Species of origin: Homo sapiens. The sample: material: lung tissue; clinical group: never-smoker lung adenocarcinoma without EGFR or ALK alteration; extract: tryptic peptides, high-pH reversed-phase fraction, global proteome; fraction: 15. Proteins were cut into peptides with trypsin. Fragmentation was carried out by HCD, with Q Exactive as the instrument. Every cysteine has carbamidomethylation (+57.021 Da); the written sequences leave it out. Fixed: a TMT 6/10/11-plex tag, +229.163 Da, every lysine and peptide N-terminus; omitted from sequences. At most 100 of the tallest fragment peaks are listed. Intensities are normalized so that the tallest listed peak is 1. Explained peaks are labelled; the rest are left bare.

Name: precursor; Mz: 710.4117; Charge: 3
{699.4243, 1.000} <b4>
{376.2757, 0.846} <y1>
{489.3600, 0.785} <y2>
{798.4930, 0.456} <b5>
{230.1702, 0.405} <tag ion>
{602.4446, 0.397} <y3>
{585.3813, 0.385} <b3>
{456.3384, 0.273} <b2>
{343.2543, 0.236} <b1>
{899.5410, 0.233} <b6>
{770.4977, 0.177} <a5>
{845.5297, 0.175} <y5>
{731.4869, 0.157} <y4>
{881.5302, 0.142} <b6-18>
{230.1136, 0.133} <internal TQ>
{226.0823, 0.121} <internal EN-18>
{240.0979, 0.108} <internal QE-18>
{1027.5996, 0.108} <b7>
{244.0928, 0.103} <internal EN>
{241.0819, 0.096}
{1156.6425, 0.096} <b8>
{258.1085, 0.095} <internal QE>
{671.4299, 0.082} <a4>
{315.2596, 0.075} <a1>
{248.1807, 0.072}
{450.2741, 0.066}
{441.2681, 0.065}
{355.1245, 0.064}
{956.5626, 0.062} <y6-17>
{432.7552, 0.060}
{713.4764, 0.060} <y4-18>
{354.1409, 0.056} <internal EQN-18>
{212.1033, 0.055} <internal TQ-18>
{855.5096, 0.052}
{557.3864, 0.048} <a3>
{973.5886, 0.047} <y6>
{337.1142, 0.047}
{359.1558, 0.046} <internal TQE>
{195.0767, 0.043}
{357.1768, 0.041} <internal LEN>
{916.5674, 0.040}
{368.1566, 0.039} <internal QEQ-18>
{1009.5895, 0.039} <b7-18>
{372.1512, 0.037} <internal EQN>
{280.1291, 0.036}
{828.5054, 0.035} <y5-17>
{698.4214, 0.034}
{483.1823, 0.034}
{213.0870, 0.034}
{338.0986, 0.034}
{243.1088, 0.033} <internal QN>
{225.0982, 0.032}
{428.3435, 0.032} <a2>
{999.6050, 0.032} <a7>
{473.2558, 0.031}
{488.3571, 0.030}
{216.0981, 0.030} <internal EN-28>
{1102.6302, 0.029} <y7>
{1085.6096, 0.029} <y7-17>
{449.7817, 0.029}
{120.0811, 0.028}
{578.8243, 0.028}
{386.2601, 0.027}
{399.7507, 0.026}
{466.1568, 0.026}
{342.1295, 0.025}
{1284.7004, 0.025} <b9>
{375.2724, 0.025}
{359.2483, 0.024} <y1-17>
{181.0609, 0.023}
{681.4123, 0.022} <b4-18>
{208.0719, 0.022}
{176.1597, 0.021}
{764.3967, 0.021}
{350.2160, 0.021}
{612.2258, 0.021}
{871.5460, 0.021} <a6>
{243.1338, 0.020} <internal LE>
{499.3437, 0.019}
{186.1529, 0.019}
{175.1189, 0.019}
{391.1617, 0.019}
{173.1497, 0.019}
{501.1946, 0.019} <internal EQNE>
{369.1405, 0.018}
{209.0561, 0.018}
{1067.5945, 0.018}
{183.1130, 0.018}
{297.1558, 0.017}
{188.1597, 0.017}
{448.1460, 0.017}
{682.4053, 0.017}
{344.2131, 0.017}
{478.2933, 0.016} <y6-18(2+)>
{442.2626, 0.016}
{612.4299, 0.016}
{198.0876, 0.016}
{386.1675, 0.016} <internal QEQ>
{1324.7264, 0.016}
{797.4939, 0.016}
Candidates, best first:
  LLENVTQEQNELLK (confident)
Modifications: only the fixed ones; Chemical formula: C88[13C]8H163N21[15N]2O30; Matched intensity: 83%; Bond coverage: 13 of 13; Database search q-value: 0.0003; Protein: Nesprin-2 (SYNE2, Q8WXH0); Position in protein: 3979-3992; Organism: Homo sapiens; Observed mass: 2128.213 Da; Stretches of unproven order: none